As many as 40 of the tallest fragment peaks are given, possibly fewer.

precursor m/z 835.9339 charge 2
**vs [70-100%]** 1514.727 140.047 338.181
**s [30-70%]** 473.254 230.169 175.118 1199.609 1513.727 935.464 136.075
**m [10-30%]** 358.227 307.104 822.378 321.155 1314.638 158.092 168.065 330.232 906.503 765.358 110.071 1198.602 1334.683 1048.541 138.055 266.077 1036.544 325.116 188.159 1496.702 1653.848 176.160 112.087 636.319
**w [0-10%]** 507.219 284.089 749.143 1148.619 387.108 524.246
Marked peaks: [(175.118, "y1 +R"), (338.181, "y2 +Y"), (524.246, "y4 +GE"), (906.503, "y8"), (1198.602, "y10 +YE"), (358.227, "b1 +[+229.1629]-Q"), (473.254, "b2 +D"), (636.319, "b3 +Y"), (765.358, "b4 +E"), (822.378, "b5 +G"), (935.464, "b6 +I"), (1048.541, "b7 +I"), (158.092, "y1-NH3"), (321.155, "y2-NH3"), (507.219, "y4-NH3"), (330.232, "a1"), (112.087, "Imm-R-NH3"), (136.075, "Imm-Y"), (230.169, "intact tag")]
Putative peptide: [+229.1629]-QDYEGIIVGEYR (99%)
Modified residues: a TMT 6/10/11-plex tag on the N-terminus
Molecular formula: C72[13C]4H116N17[15N]O24
Theoretical neutral mass: 1669.8514 Da
Error: +1.1 ppm
Share of listed intensity explained: 52%
Backbone bonds with an ion: 10 of 11
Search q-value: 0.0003
Order not shown by the fragments: G9-E10

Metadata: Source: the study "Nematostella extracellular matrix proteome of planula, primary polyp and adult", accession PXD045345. The sample derives from Nematostella vectensis. Protease used: trypsin. Tandem mass spectra were obtained on Q Exactive.